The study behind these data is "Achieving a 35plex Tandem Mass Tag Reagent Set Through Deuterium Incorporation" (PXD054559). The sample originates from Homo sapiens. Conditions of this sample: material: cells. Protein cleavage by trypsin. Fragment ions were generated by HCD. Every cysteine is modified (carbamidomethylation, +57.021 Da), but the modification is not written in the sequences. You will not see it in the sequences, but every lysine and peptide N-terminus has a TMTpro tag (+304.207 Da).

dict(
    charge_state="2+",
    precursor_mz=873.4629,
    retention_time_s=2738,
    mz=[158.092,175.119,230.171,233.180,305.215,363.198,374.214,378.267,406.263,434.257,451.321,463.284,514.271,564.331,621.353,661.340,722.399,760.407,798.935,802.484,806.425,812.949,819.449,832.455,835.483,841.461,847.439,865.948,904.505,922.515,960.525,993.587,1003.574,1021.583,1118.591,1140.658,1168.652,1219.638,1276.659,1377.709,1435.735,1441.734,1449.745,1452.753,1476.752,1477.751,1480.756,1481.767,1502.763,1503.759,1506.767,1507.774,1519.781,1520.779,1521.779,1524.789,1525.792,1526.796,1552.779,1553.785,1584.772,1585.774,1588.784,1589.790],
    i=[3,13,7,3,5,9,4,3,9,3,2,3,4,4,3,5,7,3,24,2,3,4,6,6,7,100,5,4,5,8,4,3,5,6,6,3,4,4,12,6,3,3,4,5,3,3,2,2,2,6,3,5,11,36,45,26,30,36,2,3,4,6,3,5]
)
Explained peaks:
m/z 158.09: y1-NH3
m/z 175.12: y1
m/z 305.22: tag ion
m/z 374.21: y3
m/z 378.27: a1
m/z 406.26: b1
m/z 463.28: b2
m/z 514.27: y5-CH4SO
m/z 564.33: b3
m/z 621.35: b4
m/z 661.34: y6-CH4SO
m/z 722.40: b5
m/z 760.41: y7-CH4SO
m/z 835.48: b6
m/z 841.46: parent-CH4SO(2+)
m/z 847.44: y8-CH4SO
m/z 904.51: b7-H2O
m/z 922.52: b7
m/z 960.53: y9-CH4SO
m/z 993.59: a8
m/z 1003.57: b8-H2O
m/z 1021.58: b8
m/z 1118.59: y11-CH4SO
m/z 1140.66: a9
m/z 1168.65: b9
m/z 1219.64: y12-CH4SO
m/z 1276.66: y13-CH4SO
m/z 1553.79: b13-H2O
Best candidate: TGTGTLSVFGM[Oxidation]QAR 99%
Elemental formula: C68[13C]7H125N19[15N]2O24S
Precursor mass error: +0.6 ppm
Matched intensity: 42%
Cleavages seen: 11 of 13
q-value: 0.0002
Source protein: Thymidylate synthase (TYMS, P04818)
Location: 51-64
Observed mass: 1744.911 Da
Stretches of unproven order: G10-M11, Q12-A13